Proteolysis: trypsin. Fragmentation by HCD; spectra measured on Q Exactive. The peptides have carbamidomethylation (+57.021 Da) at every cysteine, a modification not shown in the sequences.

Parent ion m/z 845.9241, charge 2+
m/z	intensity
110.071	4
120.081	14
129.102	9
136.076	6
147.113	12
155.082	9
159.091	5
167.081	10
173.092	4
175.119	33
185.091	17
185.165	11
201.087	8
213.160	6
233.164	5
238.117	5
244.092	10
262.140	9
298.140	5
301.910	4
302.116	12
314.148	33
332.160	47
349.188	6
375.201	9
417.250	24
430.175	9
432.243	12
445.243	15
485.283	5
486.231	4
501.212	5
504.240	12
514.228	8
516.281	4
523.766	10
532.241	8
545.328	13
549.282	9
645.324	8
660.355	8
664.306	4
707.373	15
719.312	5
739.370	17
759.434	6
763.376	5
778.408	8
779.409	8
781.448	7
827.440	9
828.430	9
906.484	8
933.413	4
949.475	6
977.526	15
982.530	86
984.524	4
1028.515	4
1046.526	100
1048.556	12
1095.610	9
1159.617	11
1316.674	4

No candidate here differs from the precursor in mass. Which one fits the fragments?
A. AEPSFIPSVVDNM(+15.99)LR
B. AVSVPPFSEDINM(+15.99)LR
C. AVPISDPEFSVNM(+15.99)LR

A
Number of matched b and y ions: 12 for A, 2 for B and 2 for C.

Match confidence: 0.99
Marked peaks: 120.081 (Imm-F), 173.092 (a2), 175.119 (y1), 201.087 (b2), 298.140 (b3), 314.148 (int(PSF-H2O)), 332.160 (int(PSF)), 445.243 (int(PSFI)), 485.283 (y4-CH4SO), 514.228 (b5-H2O), 523.766 (y9++), 532.241 (b5), 549.282 (y4), 645.324 (b6), 664.306 (y5), 763.376 (y6), 949.475 (y8), 982.530 (y9-CH4SO), 1028.515 (y9-H2O), 1046.526 (y9), 1095.610 (y10-CH4SO), 1159.617 (y10)